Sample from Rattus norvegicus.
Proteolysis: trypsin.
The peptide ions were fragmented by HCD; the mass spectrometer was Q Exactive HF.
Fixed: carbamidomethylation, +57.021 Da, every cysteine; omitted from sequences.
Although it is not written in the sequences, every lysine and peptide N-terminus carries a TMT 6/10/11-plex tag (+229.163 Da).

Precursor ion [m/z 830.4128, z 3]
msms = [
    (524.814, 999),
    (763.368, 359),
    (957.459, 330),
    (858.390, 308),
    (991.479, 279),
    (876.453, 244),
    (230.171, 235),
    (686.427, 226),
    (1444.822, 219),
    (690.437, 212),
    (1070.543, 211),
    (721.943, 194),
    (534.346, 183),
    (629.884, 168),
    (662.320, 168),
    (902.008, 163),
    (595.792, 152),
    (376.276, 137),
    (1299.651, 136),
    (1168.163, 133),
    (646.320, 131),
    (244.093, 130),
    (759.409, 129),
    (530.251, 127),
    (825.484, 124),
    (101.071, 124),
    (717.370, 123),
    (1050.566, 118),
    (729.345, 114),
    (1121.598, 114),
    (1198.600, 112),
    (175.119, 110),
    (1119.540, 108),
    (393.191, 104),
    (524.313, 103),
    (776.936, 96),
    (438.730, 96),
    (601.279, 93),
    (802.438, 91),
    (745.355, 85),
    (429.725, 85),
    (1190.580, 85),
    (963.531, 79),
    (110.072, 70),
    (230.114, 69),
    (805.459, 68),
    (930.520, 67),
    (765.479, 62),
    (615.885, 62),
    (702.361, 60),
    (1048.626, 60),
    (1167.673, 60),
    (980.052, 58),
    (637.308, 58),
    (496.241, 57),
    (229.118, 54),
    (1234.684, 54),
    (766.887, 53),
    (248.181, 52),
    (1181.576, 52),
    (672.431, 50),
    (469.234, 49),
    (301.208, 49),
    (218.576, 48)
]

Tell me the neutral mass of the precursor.
The calculation (m/z − 1.00728) × 3 returns 2488.217 Da.

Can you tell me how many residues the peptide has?
20 residues in total.

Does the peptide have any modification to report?
No.

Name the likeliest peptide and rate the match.
ESTDTIDQATQLVEQAHSMR
Estimated confidence: firm

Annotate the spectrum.
175.12 -> y1, 393.19 -> y3, 530.25 -> y4, 729.35 -> y6, 858.39 -> y7, 957.46 -> y8, 1070.54 -> y9, 1198.60 -> y10, 1299.65 -> y11, 662.32 -> b4, 763.37 -> b5, 876.45 -> b6, 991.48 -> b7, 1119.54 -> b8, 1190.58 -> b9, 1181.58 -> y10-NH3, 745.36 -> b5-H2O, 101.07 -> Q immonium, 110.07 -> H immonium, 230.17 -> intact tag

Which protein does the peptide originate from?
Laminin subunit alpha-4 (Lama4, F1LTF8), residues 366 to 385; it is shared, with other genes numbering 1.